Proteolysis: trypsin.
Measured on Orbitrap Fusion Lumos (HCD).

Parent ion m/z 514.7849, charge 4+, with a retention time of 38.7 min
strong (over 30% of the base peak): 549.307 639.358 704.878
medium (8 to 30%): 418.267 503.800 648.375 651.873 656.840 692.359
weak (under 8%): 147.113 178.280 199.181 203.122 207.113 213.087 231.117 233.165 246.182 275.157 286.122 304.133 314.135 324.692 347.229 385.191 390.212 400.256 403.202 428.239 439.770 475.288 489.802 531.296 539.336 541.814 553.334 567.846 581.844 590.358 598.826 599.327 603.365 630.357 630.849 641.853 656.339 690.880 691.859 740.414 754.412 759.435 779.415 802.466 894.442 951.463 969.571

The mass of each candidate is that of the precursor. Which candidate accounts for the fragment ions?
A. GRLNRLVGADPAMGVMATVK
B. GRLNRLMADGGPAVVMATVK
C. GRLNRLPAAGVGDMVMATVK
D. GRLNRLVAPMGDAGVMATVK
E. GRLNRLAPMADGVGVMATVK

Answer: C
Number of matched b and y ions: 10 for A, 10 for B, 20 for C, 10 for D and 11 for E.

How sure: 99%
Assigned peaks: {"147.113": "y1", "246.182": "y2", "347.229": "y3", "418.267": "y4", "549.307": "y5", "275.157": "y5^2", "648.375": "y6", "324.692": "y6^2", "779.415": "y7", "390.212": "y7^2", "894.442": "y8", "951.463": "y9", "439.770": "b8^2", "475.288": "b9^2", "503.800": "b10^2", "553.334": "b11^2", "581.844": "b12^2", "639.358": "b13^2", "704.878": "b14^2", "754.412": "b15^2", "400.256": "y4-H2O", "531.296": "y5-H2O", "630.849": "b13-NH3^2", "203.122": "internal-MV-CO", "231.117": "internal-MV", "286.122": "internal-MAT-H2O", "304.133": "internal-MAT", "403.202": "internal-VMAT"}